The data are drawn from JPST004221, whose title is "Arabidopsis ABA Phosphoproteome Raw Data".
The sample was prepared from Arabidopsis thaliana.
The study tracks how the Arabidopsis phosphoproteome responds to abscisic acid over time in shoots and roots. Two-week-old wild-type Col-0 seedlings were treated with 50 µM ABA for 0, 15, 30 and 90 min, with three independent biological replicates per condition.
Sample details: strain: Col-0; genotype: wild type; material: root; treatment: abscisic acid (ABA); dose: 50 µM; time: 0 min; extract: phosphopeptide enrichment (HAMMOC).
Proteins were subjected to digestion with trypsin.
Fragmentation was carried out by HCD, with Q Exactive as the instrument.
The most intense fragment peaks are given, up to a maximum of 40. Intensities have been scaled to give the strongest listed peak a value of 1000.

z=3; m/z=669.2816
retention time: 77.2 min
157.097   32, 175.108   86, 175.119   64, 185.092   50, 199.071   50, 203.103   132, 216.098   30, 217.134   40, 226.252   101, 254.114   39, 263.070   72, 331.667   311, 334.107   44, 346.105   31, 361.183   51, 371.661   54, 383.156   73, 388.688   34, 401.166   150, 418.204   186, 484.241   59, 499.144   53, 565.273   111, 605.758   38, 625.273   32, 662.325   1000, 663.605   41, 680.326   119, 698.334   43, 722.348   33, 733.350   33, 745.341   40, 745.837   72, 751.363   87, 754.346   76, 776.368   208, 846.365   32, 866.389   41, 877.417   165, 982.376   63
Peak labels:
- 175.119: y1 +R
- 361.183: y3 +GE
- 418.204: y4 +G
- 565.273: y5 +F
- 662.325: y6 +P
- 331.667: y6++
- 776.368: y7 +N
- 388.688: y7++
- 877.417: y8 +T
- 605.758: y11++ +ADM[Oxidation]
- 754.346: y14++ +PSL
- 203.103: b2 +TT
- 499.144: b4 +S[Phospho]E
- 982.376: b9
- 722.348: y14-CH4SO++
- 745.341: y14-H2O++
- 745.837: y14-NH3++
- 185.092: b2-H2O
- 401.166: b4-H3PO4
- 698.334: b7-H3PO4
- 175.108: a2
- 663.605: prec-NH3+++
- 216.098: internal TN
- 263.070: internal DM[Oxidation]
- 334.107: internal ADM[Oxidation]
- 484.241: internal PSLAD
Rank 1: TTS[Phospho]EPSLADM[Oxidation]TNPFGGER, 80%; else TT[Phospho]SEPSLADM[Oxidation]TNPFGGER, 10%; else T[Phospho]TSEPSLADM[Oxidation]TNPFGGER, 5%; else TTSEPS[Phospho]LADM[Oxidation]TNPFGGER, 5%
The fragments leave the site open.
Observed mass: 2004.823 Da